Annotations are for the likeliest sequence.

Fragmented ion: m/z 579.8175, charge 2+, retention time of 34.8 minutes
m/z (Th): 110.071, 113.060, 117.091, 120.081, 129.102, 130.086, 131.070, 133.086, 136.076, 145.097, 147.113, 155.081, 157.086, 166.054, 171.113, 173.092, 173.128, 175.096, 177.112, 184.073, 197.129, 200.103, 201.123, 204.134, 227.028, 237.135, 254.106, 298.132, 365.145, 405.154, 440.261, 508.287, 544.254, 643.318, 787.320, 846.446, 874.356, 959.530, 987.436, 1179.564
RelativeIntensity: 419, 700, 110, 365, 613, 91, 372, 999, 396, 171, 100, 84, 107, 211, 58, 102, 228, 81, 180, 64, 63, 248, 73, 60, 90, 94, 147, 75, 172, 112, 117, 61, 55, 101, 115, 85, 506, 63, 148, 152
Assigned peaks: 129.102 [y1-H2O], 110.071 [Imm-H], 136.076 [Imm-Y], 200.103 [b2], 440.261 [y4], 147.113 [y1], 130.086 [y1-NH3], 846.446 [y8], 959.530 [y9], 204.134 [y2]
Proposed peptide: AQIGSYVHVGK, high
Modifications: none | Mass error: +1.0 ppm | Bonds covered: 5 of 10 | Protein's organism: Homo sapiens | Observed mass: 1157.620 Da | Residues whose order the peaks leave open: A1-Q2, G4-V7, H8-V9

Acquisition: Species sampled: Homo sapiens. Sample details: material: lung tumor tissue; clinical group: non-small cell lung carcinoma; extract: MHC class I immunoprecipitation (W6/32), eluted peptides. The peptides were analyzed without enzymatic digestion. Instrument used: orbitrap.